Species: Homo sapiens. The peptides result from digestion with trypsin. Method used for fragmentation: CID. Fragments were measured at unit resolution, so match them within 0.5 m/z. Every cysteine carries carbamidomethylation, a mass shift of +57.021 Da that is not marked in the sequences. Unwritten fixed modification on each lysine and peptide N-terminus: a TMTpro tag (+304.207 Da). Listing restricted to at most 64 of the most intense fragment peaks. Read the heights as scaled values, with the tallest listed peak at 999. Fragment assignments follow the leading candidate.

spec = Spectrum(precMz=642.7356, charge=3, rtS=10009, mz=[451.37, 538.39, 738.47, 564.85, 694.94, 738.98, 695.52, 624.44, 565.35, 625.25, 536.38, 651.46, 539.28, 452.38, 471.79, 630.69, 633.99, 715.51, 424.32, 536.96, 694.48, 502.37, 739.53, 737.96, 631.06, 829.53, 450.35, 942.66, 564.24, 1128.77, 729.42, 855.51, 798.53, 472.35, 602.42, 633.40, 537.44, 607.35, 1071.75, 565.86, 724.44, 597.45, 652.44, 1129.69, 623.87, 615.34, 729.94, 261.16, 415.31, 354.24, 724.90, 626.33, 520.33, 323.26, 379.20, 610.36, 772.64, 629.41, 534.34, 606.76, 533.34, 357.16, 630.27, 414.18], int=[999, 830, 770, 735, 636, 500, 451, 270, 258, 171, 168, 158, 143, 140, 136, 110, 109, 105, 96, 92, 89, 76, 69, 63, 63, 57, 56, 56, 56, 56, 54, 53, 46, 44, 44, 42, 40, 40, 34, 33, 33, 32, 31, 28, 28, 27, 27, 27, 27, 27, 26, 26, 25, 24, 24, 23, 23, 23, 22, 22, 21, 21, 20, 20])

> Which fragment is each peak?
m/z 451.37: y1
m/z 538.39: y2
m/z 651.46: y3
m/z 798.53: y4
m/z 855.51: y5
m/z 602.42: b3
m/z 715.51: b4
m/z 772.64: b5
m/z 829.53: b6
m/z 415.31: b6(2+)
m/z 942.66: b7
m/z 471.79: b7(2+)
m/z 1071.75: b8
m/z 536.38: b8(2+)
m/z 1128.77: b9
m/z 564.85: b9(2+)
m/z 694.94: b11(2+)
m/z 738.47: b12(2+)
m/z 520.33: y2-H2O
m/z 452.38: y1 isotope
m/z 539.28: y2 isotope
m/z 652.44: y3 isotope
m/z 1129.69: b9 isotope

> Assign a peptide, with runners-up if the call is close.
1. LALIGGLEGFLSK	firm, 99%

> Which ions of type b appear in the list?
b3, b4, b5, b6, b7, b8, b9, b11 and b12.

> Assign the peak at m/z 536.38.
That's b8(2+) at m/z 536.38, in other words the first 8 residues (LALIGGLE), charge 2+.

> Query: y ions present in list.
y1, y2, y3, y4 and y5.